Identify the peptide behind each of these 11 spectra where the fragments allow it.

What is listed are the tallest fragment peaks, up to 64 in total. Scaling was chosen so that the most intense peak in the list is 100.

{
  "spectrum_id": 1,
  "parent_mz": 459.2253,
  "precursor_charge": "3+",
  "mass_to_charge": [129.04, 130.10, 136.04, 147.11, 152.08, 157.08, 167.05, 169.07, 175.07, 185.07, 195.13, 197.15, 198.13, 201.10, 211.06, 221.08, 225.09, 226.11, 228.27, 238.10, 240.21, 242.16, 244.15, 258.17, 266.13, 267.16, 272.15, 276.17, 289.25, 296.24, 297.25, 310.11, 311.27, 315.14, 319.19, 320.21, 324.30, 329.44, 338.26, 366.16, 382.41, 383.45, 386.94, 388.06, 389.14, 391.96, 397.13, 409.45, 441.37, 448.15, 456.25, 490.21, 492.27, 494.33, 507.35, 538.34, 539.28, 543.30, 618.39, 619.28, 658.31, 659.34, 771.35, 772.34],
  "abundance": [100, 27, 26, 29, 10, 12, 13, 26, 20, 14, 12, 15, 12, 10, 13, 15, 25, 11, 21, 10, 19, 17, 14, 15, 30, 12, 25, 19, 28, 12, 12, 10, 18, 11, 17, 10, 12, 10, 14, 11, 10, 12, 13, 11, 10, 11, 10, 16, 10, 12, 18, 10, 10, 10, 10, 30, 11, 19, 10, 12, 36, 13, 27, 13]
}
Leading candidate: LKS(ph)PVLDSHGDK
Match confidence: 99%
Fragment assignments: y(1) +K = 147.11, y(3) +GD = 319.19, y(4) +H = 456.25, y(5) +S = 543.30, y(6) +D = 658.31, y(7) +L = 771.35, b(2) +LK = 242.16, y(1)-H2O = 129.04, y(2)-H2O = 244.15, b(5)-H3PO4 = 507.35, y(6) isotope = 659.34, y(7) isotope = 772.34

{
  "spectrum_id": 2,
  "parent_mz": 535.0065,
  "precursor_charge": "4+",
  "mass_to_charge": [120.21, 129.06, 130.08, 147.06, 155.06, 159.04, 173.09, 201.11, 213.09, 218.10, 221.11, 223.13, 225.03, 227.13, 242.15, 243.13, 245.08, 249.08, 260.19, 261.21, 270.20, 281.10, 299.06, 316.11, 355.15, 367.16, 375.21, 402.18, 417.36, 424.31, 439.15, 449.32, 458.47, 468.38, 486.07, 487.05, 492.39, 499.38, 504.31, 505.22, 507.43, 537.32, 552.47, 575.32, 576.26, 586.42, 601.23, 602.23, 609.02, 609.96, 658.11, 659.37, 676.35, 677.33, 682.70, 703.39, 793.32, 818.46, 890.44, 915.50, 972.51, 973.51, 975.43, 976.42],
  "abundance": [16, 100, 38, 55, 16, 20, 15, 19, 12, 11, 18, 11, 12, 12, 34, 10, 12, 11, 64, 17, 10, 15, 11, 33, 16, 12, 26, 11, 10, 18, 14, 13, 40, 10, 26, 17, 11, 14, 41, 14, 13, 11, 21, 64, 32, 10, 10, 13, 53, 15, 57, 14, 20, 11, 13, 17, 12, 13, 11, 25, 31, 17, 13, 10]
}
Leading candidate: LKIS(ph)PEQHWDFTAEDLK
Match confidence: 99%
Fragment assignments: y(1) +K = 147.06, y(2) +L = 260.19, y(3) +D = 375.21, y(4) +E = 504.31, y(5) +A = 575.32, y(6) +T = 676.35, b(2) +LK = 242.15, b(8) 2+ = 507.43, b(10) 2+ +WD = 658.11, y(1)-H2O = 129.06, b(4)-H3PO4 = 424.31, b(8)-H3PO4 = 915.50, b(8)-H3PO4 2+ = 458.47, b(10)-H3PO4 2+ = 609.02, b(15)-H3PO4 2+ = 890.44, immonium F = 120.21, immonium W = 159.04, y(5) isotope = 576.26, y(6) isotope = 677.33

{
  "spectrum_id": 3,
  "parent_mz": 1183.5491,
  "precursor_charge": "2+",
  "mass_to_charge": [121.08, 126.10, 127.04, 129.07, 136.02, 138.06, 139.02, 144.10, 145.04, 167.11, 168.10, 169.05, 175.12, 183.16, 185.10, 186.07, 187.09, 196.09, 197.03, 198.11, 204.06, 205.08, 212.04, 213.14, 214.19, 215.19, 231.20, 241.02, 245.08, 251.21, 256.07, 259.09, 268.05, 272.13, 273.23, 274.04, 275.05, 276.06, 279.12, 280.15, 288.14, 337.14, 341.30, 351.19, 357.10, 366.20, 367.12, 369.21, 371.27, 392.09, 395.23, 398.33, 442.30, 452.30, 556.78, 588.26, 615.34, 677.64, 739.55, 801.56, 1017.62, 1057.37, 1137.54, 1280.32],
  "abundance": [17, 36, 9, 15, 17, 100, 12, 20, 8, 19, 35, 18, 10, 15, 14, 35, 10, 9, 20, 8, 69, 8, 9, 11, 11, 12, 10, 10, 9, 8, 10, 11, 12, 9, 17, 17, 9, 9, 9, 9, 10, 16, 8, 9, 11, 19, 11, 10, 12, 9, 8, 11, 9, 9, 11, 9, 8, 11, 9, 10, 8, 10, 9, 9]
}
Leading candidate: no peptide assigned

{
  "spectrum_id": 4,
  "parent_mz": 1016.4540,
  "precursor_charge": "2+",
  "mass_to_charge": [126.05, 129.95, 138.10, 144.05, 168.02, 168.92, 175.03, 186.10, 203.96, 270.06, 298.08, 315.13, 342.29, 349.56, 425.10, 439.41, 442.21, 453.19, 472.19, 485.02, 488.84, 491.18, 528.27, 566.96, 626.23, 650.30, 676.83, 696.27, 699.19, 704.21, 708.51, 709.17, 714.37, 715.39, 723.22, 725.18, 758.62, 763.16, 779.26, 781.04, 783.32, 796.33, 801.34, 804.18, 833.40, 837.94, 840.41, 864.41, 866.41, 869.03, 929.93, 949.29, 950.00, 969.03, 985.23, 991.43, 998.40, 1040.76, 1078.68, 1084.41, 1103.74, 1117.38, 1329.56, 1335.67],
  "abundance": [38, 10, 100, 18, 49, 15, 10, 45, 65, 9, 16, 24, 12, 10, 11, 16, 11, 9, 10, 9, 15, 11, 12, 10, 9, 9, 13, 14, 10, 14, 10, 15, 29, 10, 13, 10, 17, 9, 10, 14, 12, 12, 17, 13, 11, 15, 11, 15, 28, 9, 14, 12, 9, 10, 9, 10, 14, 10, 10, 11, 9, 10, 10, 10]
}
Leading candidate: unidentified

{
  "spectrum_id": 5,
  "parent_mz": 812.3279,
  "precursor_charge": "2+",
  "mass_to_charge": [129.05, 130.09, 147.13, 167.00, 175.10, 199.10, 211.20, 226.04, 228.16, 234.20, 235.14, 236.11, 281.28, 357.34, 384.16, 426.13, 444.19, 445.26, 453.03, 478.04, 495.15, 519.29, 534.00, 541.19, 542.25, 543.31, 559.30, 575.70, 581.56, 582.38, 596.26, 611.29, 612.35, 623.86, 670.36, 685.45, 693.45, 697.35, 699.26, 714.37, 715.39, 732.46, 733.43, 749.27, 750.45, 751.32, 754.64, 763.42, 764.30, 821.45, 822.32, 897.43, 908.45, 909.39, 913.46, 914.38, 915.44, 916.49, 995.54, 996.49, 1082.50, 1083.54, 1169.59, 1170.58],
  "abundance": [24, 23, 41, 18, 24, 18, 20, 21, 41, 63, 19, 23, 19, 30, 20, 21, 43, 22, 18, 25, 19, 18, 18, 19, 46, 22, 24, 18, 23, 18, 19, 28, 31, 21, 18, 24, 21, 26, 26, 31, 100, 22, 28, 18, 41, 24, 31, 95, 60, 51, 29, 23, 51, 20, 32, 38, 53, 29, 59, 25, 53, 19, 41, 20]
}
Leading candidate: T(ph)GSESSSSAGSSGSLSR
Match confidence: 70%
Alternatives: TGS(ph)ESSSSAGSSGSLSR (20%); TGSES(ph)SSSAGSSGSLSR (5%)
These differ only in where the modification sits.
Fragment assignments for the first candidate: y(1) +R = 175.10, y(5) = 519.29, y(7) +SS = 693.45, y(8) +G = 750.45, y(9) +A = 821.45, y(10) +S = 908.45, y(11) +S = 995.54, y(12) +S = 1082.50, y(13) +S = 1169.59, b(5) = 542.25, y(8)-H2O = 732.46, y(8)-NH3 = 733.43, b(3)-H3PO4 = 228.16, b(5)-H3PO4 = 444.19, b(6)-H2O = 611.29, a(2) = 211.20, precursor-H3PO4 2+ = 763.42, b(5) isotope = 543.31, y(8) isotope = 751.32, y(9) isotope = 822.32, y(10) isotope = 909.39, y(11) isotope = 996.49, y(12) isotope = 1083.54, y(13) isotope = 1170.58

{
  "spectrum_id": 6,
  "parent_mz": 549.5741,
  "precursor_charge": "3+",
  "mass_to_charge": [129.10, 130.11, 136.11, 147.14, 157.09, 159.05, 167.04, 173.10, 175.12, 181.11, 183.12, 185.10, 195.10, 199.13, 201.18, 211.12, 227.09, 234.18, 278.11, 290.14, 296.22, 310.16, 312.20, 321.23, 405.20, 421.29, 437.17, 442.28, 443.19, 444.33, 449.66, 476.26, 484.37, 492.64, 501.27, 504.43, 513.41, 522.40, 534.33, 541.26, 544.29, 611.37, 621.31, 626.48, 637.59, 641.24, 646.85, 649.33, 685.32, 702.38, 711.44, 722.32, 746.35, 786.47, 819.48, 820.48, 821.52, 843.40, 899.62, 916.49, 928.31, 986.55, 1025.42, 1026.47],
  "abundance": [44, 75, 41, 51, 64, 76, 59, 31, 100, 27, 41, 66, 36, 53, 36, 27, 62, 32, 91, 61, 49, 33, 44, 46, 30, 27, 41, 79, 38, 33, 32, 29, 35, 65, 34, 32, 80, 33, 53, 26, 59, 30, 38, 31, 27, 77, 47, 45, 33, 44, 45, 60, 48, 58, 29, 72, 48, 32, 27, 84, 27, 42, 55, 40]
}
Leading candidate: LPSPEPSMS(ph)PTMHR
Match confidence: 95%
Fragment assignments: y(1) +R = 175.12, y(2) +H = 312.20, y(4) +TM = 544.29, y(5) +P = 641.24, b(2) +LP = 211.12, b(6) = 621.31, y(7)-H3PO4 2+ = 421.29, y(8)-H3PO4 = 928.31, a(2) = 183.12

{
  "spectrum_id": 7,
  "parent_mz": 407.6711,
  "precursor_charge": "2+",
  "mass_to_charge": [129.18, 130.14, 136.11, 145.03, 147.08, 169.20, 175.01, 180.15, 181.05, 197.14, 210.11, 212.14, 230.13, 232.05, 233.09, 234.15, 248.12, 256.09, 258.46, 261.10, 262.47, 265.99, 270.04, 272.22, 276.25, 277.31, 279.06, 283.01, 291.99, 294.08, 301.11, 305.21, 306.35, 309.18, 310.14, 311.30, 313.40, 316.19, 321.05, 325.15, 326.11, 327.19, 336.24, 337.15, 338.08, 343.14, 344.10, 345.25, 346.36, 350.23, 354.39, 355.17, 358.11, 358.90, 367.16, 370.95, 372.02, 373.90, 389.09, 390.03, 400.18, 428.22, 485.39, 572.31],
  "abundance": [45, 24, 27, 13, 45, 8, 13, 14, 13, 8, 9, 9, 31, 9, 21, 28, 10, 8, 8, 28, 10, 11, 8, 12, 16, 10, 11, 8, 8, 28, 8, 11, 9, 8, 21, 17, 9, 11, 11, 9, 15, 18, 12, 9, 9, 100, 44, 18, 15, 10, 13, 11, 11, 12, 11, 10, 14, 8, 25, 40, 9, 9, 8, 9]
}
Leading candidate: SGSGT(ph)PTK
Match confidence: 75%
Alternatives: SGS(ph)GTPTK (15%); S(ph)GSGTPTK (5%)
These differ only in where the modification sits.
Fragment assignments for the first candidate: y(1) +K = 147.08, y(2) +T = 248.12, y(5) 2+ +GT(ph)P = 291.99, b(2) +SG = 145.03, b(3) +S = 232.05, y(1)-H2O = 129.18, y(4)-H3PO4 = 428.22, y(6)-H3PO4 = 572.31

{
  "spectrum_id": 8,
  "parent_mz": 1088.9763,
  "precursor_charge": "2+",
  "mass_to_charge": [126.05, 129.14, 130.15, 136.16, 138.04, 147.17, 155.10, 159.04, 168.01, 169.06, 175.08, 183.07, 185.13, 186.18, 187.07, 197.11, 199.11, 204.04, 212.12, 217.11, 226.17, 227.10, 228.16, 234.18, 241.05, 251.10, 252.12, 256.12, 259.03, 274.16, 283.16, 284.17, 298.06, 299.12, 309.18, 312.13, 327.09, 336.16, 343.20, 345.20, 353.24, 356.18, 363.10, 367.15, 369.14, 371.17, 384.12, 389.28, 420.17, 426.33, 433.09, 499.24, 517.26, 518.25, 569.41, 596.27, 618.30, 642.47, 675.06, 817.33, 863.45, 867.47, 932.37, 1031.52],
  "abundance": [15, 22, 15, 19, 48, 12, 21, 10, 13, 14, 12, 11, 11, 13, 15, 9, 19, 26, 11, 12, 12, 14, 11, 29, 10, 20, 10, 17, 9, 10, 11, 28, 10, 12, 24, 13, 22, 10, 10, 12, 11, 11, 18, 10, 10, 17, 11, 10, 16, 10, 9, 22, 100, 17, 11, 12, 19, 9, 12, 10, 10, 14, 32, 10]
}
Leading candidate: DYGEELRS(ph)PMTSLTPGESK
Match confidence: 75%
Alternatives: DYGEELRSPMTS(ph)LTPGESK (15%); DYGEELRSPMT(ph)SLTPGESK (10%)
These differ only in where the modification sits.
Fragment assignments for the first candidate: y(1) +K = 147.17, y(2) +S = 234.18, y(3) +E = 363.10, y(4) +G = 420.17, y(5) +P = 517.26, y(6) +T = 618.30, y(18) 2+ = 1031.52, b(3) +DYG = 336.16, b(7) = 863.45, y(1)-H2O = 129.14, y(2)-NH3 = 217.11, y(3)-H2O = 345.20, y(5)-H2O = 499.24, b(8)-H3PO4 = 932.37, a(2) = 251.10, immonium Y = 136.16, y(5) isotope = 518.25

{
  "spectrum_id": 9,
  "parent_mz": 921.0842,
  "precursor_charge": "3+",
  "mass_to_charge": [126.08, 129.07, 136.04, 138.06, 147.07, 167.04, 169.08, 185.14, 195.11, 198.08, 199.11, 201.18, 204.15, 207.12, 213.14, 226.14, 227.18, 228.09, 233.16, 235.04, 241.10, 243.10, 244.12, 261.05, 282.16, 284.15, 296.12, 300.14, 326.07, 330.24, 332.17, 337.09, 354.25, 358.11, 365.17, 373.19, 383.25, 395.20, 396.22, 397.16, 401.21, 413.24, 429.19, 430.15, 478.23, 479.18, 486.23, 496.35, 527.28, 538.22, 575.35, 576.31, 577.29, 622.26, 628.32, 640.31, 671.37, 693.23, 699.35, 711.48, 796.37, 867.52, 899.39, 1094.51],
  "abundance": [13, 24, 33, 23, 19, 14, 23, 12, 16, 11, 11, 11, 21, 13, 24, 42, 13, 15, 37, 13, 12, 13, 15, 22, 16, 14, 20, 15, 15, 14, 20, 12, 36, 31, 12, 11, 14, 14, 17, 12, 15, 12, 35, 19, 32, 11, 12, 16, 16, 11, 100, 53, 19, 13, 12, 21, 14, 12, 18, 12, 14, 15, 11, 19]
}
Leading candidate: not identified

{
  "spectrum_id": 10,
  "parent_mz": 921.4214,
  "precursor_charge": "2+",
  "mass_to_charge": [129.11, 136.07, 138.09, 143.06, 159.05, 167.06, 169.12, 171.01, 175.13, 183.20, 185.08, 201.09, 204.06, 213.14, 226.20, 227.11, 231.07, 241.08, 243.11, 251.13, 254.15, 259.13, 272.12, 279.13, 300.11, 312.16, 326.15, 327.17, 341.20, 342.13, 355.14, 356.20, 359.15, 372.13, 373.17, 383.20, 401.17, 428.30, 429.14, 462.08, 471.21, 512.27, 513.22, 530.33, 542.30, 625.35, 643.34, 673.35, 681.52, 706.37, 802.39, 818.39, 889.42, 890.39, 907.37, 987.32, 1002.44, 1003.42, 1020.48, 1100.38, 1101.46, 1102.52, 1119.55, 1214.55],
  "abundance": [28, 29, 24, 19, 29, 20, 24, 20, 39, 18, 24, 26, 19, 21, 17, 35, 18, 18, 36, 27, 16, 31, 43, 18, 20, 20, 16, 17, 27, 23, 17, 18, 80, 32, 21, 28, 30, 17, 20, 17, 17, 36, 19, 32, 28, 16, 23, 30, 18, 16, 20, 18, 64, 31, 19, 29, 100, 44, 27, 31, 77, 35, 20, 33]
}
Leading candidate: TGLEELVLSEMNS(ph)PSR
Match confidence: 98%
Fragment assignments: y(1) +R = 175.13, y(3) +PS = 359.15, y(8) = 987.32, y(9) +L = 1100.38, b(2) +TG = 159.05, b(3) +L = 272.12, b(4) +E = 401.17, b(5) +E = 530.33, b(6) +L = 643.34, y(3)-H2O = 341.20, y(5)-H3PO4 = 542.30, y(6)-H3PO4 = 673.35, y(7)-H3PO4 = 802.39, y(8)-H3PO4 = 889.42, y(9)-H3PO4 = 1002.44, y(10)-H3PO4 = 1101.46, y(11)-H3PO4 = 1214.55, b(3)-H2O = 254.15, b(4)-H2O = 383.20, b(5)-H2O = 512.27, b(6)-H2O = 625.35, y(8)-H3PO4 isotope = 890.39, y(9)-H3PO4 isotope = 1003.42, y(10)-H3PO4 isotope = 1102.52

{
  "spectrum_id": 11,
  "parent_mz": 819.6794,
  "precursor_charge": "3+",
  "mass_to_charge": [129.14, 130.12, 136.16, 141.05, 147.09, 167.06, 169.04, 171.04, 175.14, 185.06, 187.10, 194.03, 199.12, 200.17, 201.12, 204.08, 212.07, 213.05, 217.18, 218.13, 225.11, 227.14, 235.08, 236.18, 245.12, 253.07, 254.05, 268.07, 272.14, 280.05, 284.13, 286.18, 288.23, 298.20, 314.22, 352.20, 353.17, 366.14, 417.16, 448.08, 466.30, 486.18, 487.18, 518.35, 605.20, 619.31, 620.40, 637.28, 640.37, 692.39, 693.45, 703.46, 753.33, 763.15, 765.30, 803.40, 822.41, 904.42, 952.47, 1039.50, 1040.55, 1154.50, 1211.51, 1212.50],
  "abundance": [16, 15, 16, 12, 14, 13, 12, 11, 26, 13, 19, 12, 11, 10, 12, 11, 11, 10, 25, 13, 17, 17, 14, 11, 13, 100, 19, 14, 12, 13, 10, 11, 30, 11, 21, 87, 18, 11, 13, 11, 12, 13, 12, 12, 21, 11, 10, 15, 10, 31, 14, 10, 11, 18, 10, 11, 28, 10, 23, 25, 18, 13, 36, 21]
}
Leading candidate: DHVPSTPTS(ph)PFGDSMESSTELR
Match confidence: 80%
Alternatives: DHVPSTPT(ph)SPFGDSMESSTELR (10%)
These differ only in where the modification sits.
Fragment assignments for the first candidate: y(1) +R = 175.14, y(2) +L = 288.23, y(3) +E = 417.16, y(4) +T = 518.35, y(5) +S = 605.20, y(6) +S = 692.39, y(8) +ME = 952.47, y(9) +S = 1039.50, y(10) +D = 1154.50, y(11) +G = 1211.51, b(2) +DH = 253.07, b(3) +V = 352.20, b(6) +PST = 637.28, b(14) 2+ = 753.33, b(2)-H2O = 235.08, b(6)-H2O = 619.31, b(9)-H3PO4 = 904.42, a(2) or b(4) 2+ = 225.11, b(3) isotope = 353.17, y(6) isotope = 693.45, y(9) isotope = 1040.55, y(11) isotope = 1212.50

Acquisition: The sample analysed here came from Mus musculus. Instrument | Orbitrap Fusion Lumos. Low-resolution MS/MS; allow 0.5 m/z on fragment masses.